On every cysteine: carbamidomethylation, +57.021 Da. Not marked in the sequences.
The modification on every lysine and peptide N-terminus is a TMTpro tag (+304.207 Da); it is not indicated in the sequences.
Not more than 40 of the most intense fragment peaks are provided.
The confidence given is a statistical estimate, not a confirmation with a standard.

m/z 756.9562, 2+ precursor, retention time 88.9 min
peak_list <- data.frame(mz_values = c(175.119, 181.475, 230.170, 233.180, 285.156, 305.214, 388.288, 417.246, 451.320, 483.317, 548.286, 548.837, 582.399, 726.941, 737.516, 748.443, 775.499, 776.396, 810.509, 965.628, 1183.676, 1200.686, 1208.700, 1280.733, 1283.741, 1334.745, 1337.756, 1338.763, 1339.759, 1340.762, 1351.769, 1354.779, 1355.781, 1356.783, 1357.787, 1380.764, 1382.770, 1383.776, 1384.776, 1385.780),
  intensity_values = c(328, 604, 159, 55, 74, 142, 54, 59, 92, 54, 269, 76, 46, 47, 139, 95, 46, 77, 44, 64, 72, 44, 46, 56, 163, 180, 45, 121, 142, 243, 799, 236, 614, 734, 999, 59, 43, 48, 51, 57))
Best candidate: KVEMLER (0.98)
Modified residues: only the fixed ones; Molecular formula: C54[13C]14H119N13[15N]4O18S; Mass error: -0.8 ppm; Bond coverage: 4 of 6; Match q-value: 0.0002; Precursor neutral mass: 1511.898 Da
Fragment ions:
175.119 y1
305.214 tag ion
417.246 y3
548.286 y4
548.837 b4++
737.516 b1
748.443 prec-NH3++
776.396 y6
965.628 b3

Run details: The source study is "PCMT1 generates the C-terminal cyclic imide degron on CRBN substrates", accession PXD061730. The study covers Homo sapiens and Mus musculus. The sample: run type: fraction series; material: hippocampus; tmt channels: wild type and Crbn knockout mice (4 each); fraction: 10. The sample was digested using trypsin. Peptides were fragmented with HCD and the spectra were recorded on Orbitrap Eclipse.